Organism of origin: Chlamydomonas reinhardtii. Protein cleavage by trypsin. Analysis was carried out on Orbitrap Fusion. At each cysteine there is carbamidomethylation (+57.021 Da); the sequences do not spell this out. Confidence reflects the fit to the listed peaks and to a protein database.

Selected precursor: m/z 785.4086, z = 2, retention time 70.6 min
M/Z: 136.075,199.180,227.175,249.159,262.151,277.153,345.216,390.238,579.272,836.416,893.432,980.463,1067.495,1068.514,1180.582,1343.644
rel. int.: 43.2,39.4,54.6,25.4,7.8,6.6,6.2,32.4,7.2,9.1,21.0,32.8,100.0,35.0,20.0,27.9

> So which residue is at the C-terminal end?
Arginine [R].

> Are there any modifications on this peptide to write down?
No modification to report.

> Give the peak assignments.
y(2) +SR = 262.151 | y(5) +TSE = 579.272 | y(8) +SAV = 836.416 | y(9) +G = 893.432 | y(10) +S = 980.463 | y(11) +S = 1067.495 | y(12) +I = 1180.582 | y(13) +Y = 1343.644 | b(2) +II = 227.175 | b(3) +Y = 390.238 | a(2) = 199.180 | int IY-CO = 249.159 | int IY = 277.153 | immonium Y = 136.075

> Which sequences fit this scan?
IIYISSGSAVTSESR
Estimated confidence: almost certain, 99%
Close rivals: none

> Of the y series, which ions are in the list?
y2, y5, y8, y9, y10, y11, y12 and y13.